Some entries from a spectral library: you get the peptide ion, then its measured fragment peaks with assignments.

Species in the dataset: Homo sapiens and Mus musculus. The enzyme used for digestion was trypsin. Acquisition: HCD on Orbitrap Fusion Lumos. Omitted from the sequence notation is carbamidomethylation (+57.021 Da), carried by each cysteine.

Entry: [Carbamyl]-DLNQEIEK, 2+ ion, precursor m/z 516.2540
147.113	21	y1
159.040	10	b1
173.129	2	?
178.279	3	?
183.113	8	?
189.087	2	?
200.139	2	internal LN-CO
201.123	44	?
213.087	2	?
226.083	2	?
226.119	4	?
227.103	6	?
228.134	8	internal LN
229.119	8	?
233.165	34	?
234.145	3	?
240.135	4	?
243.109	8	internal NQ
244.130	3	a2
258.109	4	internal QE
258.145	15	y2-H2O
261.160	31	?
272.124	7	b2
276.156	17	y2
323.135	5	?
332.197	5	?
341.146	3	?
343.162	2	?
343.234	2	?
350.169	10	?
355.125	3	?
363.179	3	?
363.670	2	?
368.012	5	?
369.141	2	b3-NH3
371.193	2	internal QEI
372.152	11	internal NQE
376.206	2	?
380.696	3	y6²⁺
385.688	4	?
386.166	2	b3
389.240	15	y3
390.203	3	?
428.724	3	y7-NH3²⁺
437.238	6	y7²⁺
468.210	5	?
468.741	2	?
469.242	4	?
469.491	2	?
471.735	2	?
472.237	2	?
485.236	9	internal LNQE
487.252	32	?
488.286	5	?
497.199	2	b4-NH3
497.763	3	?
500.235	2	internal QEIE
500.272	7	y4-H2O
514.226	3	b4
518.282	18	y4
528.822	3	?
557.289	2	?
588.335	4	?
600.265	2	?
602.278	3	?
608.232	2	?
610.319	2	?
613.830	2	?
614.278	2	?
625.652	3	?
625.986	3	?
626.242	2	b5-NH3
628.330	7	y5-H2O
629.314	15	y5-NH3
643.269	4	b5
646.341	32	y5
679.855	5	?
699.331	26	?
725.347	7	?
726.332	4	?
736.397	5	?
742.374	2	y6-H2O
743.357	27	y6-NH3
753.349	2	?
754.326	2	?
760.384	100	y6
770.368	25	?
772.457	3	?
793.910	10	?
814.463	3	?
828.422	2	?
828.917	3	?
833.415	2	?
837.426	18	?
856.440	7	y7-NH3
873.467	25	y7
883.452	4	?
884.436	4	?
917.436	5	?
932.483	2	?
Match confidence: 0.90

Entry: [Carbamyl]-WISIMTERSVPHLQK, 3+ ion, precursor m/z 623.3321
147.113	6	y1
155.081	2	?
159.092	20	Imm-W
170.060	3	?
173.128	7	internal IS-CO
178.272	5	?
178.282	8	?
185.071	2	?
187.087	43	?
201.123	3	internal IS
202.098	8	a1
204.134	2	?
226.119	2	?
230.093	27	b1
235.119	2	internal PH
242.150	2	internal LQ
251.151	2	internal HL
255.149	4	?
257.161	2	y2-H2O
258.091	2	?
258.145	4	y2-NH3
260.197	3	?
272.176	13	?
275.172	5	y2
298.155	4	?
300.171	5	?
303.153	3	?
303.203	2	?
321.138	3	?
343.177	6	b2
351.204	2	?
388.255	6	y3
412.198	4	b3-H2O
430.208	2	b3
434.222	3	?
476.260	2	internal PHLQ
482.788	2	y8²⁺
492.265	2	?
558.337	4	?
569.786	4	?
580.327	21	?
580.977	4	?
591.326	8	?
597.322	2	?
597.832	4	y10²⁺
601.303	2	?
601.817	2	?
603.322	3	?
606.306	5	?
612.084	2	?
612.332	2	?
615.852	5	?
618.788	2	?
626.329	6	?
663.353	23	y11²⁺
672.393	5	?
682.870	2	?
690.359	8	?
699.366	4	?
701.044	2	?
716.713	2	?
719.713	2	?
719.894	14	y12²⁺
728.933	2	?
736.397	2	?
739.408	7	?
746.378	2	?
746.627	3	?
746.894	4	?
753.391	2	?
754.406	6	y13-H2O²⁺
759.911	7	?
763.410	100	y13²⁺
773.910	3	?
782.399	2	?
783.361	2	?
783.643	2	?
788.396	2	?
809.450	3	?
810.947	5	y14-H2O²⁺
819.952	49	y14²⁺
837.956	8	?
838.928	3	?
876.458	2	?
879.914	3	?
883.080	5	?
883.250	3	?
886.481	14	?
896.441	2	?
904.453	9	?
914.484	3	?
989.552	4	?
999.532	2	?
1017.539	8	?
1043.509	2	?
1051.534	2	?
1138.565	4	?
1251.649	6	?
1364.735	2	?
1365.738	2	?
Match confidence: 0.85